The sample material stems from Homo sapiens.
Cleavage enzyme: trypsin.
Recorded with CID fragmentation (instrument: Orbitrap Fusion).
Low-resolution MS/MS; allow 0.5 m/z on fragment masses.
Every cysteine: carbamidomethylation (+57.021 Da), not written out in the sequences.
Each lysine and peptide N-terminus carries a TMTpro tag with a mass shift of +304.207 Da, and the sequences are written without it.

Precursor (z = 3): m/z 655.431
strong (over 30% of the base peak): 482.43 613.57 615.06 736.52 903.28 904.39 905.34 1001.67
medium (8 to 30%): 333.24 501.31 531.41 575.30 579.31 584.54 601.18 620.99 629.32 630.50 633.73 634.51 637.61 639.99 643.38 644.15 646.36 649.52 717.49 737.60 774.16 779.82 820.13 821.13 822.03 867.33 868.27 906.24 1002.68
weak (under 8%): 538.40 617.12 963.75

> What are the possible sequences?
LIKPPAPTSK (prob. 0.99)

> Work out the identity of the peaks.
482.43 [b3^2+]; 501.31 [y7^2+]; 531.41 [b2]; 538.40 [y2]; 579.31 [b5^2+]; 615.06 [b6^2+]; 649.52 [precursor-18^3+]; 717.49 [y8^2+]; 736.52 [y4]; 737.60 [y4 M+1]; 774.16 [y9^2+]; 904.39 [y6]; 963.75 [b3]; 1001.67 [y7]; 1002.68 [y7 M+1]

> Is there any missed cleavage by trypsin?
Missed cleavages: none.

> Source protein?
E3 ubiquitin-protein ligase UBR4 (UBR4, Q5T4S7), residues 4023 to 4032.

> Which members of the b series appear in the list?
b2, b3, b5 and b6.